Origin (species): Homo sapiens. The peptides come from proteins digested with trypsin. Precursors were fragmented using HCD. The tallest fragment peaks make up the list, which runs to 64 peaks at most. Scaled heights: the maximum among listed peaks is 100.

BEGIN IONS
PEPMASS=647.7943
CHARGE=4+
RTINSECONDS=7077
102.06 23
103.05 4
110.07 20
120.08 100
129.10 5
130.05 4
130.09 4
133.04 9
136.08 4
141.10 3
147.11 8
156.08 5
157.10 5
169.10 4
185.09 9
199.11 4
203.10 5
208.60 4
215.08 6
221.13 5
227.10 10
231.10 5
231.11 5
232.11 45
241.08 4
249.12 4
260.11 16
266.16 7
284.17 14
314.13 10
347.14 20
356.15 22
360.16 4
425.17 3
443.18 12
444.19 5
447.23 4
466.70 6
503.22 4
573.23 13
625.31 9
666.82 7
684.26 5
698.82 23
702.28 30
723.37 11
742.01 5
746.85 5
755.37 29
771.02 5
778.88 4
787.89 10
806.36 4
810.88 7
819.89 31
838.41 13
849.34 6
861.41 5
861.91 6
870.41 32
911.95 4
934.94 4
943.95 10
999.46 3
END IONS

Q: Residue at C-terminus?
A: Residue: lysine (K).

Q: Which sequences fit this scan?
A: C(+57.02)VSPEEFTEIM(+15.99)NQREQFYHK 99%

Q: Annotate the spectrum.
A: 102.06 [immonium E], 110.07 [immonium H], 120.08 [immonium F], 129.10 [y1-H2O], 130.09 [y1-NH3], 133.04 [a1], 136.08 [immonium Y], 147.11 [y1], 157.10 [int. SP-CO], 185.09 [int. SP], 199.11 [int. PE-CO], 203.10 [int. TE-CO], 221.13 [int. FT-CO], 227.10 [int. PE], 231.10 [int. TE], 231.11 [int. FT-H2O], 232.11 [a2], 249.12 [int. FT], 260.11 [b2], 266.16 [y2-H2O], 284.17 [y2], 314.13 [int. SPE], 347.14 [b3], 356.15 [int. PEE], 443.18 [int. SPEE], 444.19 [b4], 447.23 [y3], 503.22 [int. PEEF], 573.23 [b5], 625.31 [y9++], 666.82 [y10-CH4SO++], 684.26 [b6-H2O], 698.82 [y10++], 702.28 [b6], 723.37 [y11-CH4SO++], 746.85 [y11-NH3++], 755.37 [y11++], 787.89 [y12-CH4SO++], 810.88 [y12-H2O++], 819.89 [y12++], 838.41 [y13-CH4SO++], 849.34 [b7], 861.41 [y13-H2O++], 861.91 [y13-NH3++], 870.41 [y13++], 911.95 [y14-CH4SO++], 934.94 [y14-H2O++], 943.95 [y14++], 999.46 [y15-H2O++]

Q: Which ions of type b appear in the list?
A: b2, b3, b4, b5, b6 and b7.

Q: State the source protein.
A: Hydroxymethylglutaryl-CoA synthase, mitochondrial (HMGCS2, P54868), residues 454 to 473.